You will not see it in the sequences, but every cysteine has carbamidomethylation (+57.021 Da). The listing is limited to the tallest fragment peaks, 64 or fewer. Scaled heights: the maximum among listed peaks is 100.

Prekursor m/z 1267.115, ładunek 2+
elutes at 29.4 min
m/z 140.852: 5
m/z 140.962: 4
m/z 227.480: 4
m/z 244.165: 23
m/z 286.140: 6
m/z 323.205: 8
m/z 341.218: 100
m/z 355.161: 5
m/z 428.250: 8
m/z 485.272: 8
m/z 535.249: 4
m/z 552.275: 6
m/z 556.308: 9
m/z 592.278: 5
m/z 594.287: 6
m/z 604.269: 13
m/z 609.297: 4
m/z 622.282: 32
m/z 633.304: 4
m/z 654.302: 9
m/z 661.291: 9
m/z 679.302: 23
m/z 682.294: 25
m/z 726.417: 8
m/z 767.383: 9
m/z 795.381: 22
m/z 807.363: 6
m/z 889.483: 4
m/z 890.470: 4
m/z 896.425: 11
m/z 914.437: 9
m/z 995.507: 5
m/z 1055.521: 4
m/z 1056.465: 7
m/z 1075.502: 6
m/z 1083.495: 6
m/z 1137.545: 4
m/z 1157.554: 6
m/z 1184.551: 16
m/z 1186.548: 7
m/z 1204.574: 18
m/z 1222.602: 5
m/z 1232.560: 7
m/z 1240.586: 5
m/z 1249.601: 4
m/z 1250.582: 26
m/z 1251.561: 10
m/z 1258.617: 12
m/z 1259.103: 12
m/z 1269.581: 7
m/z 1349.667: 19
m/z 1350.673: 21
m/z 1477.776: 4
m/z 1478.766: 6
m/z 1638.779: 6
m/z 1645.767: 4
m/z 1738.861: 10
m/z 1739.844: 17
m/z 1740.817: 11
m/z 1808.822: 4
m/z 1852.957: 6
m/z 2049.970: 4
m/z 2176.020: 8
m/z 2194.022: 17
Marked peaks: 244.165 y2 +PK, 341.218 y3 +P, 428.250 y4 +S, 485.272 y5 +G, 556.308 y6 +A, 726.417 y8 +GL, 889.483 y9 +Y, 1349.667 y13, 1477.776 y14 +K, 1738.861 y16 +TC, 286.140 b3 +VGE, 682.294 b6 +VCH, 795.381 b7 +I, 896.425 b8 +T, 1056.465 b9 +C, 1184.551 b10 +K, 323.205 y3-H2O, 2176.020 b20-NH3, 654.302 a6, 767.383 a7, 1258.617 prec-NH3++, 1350.673 y13 M+1
Top hit: VGEVCHITCKPEYAYGLAGSPPK
How sure: near certain
Other candidates: nothing close
Theoretical neutral mass: 2532.2141 Da | Matched intensity: 50% | Bonds covered: 13 of 22 | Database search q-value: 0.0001 | Protein: Peptidyl-prolyl cis-trans isomerase FKBP4 (FKBP4, Q9TRY0) | Position in protein: 99-121 | Species: Bos taurus | Measured neutral mass: 2532.215 Da | Order not shown by the fragments: V1-E3, V4-H6, P11-A14, G16-L17, P22-K23

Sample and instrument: Species of origin: Bos taurus. Recorded for this sample: strain: Holstein; material: rumen epithelium. Digested with trypsin. Fragment spectra were generated by HCD and measured on Q Exactive HF.